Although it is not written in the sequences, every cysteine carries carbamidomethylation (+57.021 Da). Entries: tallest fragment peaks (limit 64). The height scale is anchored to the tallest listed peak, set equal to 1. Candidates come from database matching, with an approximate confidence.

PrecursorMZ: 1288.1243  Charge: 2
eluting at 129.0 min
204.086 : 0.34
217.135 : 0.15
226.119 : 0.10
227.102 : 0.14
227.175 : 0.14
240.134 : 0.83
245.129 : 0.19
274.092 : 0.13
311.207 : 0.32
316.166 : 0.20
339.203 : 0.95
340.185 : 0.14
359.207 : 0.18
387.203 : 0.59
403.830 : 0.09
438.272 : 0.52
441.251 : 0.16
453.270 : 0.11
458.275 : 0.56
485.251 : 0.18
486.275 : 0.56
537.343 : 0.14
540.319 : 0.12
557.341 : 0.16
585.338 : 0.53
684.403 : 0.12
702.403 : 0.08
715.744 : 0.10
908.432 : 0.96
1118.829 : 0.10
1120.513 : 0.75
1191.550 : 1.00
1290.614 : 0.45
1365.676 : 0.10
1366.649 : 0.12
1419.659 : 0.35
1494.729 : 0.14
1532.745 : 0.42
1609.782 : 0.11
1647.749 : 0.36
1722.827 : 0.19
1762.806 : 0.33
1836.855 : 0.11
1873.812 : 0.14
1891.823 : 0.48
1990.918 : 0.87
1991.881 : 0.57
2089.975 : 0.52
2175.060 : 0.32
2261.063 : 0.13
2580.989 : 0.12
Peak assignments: a2 217.135 | int. PAA 240.134 | b2 245.129 | b3 316.166 | int. PAAV 339.203 | a4 359.207 | b4 387.203 | int. PAAVV 438.272 | a5 458.275 | y3 485.251 | b5 486.275 | int. PAAVVV 537.343 | a6 557.341 | b6 585.338 | b7 684.403 | y6 908.432 | y8 1120.513 | y9 1191.550 | y10 1290.614 | y11 1419.659 | y12 1532.745 | y14 1762.806 | y15-H2O 1873.812 | y15 1891.823 | y16 1990.918 | y17 2089.975
Interpretation: FPAAVVVEDDLEVAPDFFEYFR, 0.99
Mods: none | Formula: C123H171N25O36 | Matched intensity: 74% | Cleavages seen: 14 of 21 | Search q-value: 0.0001 | Taxon: Homo sapiens | Precursor neutral mass: 2574.234 Da | Stretches of unproven order: F1-P2, P15-D16, F17-E19, Y20-R22

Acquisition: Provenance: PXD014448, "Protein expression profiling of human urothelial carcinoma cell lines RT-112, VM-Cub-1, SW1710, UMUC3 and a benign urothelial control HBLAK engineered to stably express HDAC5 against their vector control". Sample from Homo sapiens. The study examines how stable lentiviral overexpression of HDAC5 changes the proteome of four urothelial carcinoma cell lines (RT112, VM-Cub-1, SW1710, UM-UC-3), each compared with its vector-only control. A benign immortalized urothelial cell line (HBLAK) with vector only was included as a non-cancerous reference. Cells lysed in urea/thiourea/CHAPS buffer, proteins stacked in acrylamide gel, in-gel trypsin digestion; label-free LC-MS on Ultimate 3000 RSLC with 2 h gradient and Q Exactive Plus, data-dependent top10; MaxQuant LFQ. Recorded for this sample: strain: HBLAK; material: cultured cells; genotype: empty vector control; health: benign urothelial; medium: CnT-Prime epithelial culture medium. Proteolytic enzyme: trypsin. Method used for fragmentation: HCD.